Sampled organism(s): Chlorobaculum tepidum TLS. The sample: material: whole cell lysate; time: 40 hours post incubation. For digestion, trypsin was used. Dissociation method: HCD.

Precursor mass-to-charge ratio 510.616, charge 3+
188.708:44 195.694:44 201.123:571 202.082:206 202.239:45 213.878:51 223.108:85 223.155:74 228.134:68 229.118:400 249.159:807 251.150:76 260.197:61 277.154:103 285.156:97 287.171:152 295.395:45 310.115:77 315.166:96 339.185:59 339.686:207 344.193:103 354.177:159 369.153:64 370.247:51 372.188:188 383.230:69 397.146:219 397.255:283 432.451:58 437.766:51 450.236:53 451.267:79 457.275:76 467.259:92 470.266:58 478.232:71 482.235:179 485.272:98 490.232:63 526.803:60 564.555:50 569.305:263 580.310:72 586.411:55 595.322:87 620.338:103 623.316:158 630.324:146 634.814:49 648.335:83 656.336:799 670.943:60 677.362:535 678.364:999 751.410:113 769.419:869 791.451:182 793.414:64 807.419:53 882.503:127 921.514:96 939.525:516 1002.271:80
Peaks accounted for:
260.197,y2
397.255,y3
569.305,y5
285.156,y5++
656.336,y6
769.419,y7
882.503,y8
939.525,y9
470.266,y9++
526.803,y10++
277.154,b2
478.232,b5
648.335,b7
751.410,y7-H2O
921.514,y9-H2O
630.324,b7-H2O
249.159,a2
450.236,a5
620.338,a7
201.123,LS internal
202.082,SGG internal
223.155,HI-CO internal
228.134,GGL internal
251.150,HI internal
310.115,GDH internal
315.166,SGGL internal
397.146,SGDH internal
Best match: LYSGGLGILSGDHIK (very high, 99%)
Mods: none
Intensity explained: 55%
Bond coverage: 9 of 14
Order not fixed by the main ion series: L1-Y2, S3-G5, G11-D12, I14-K15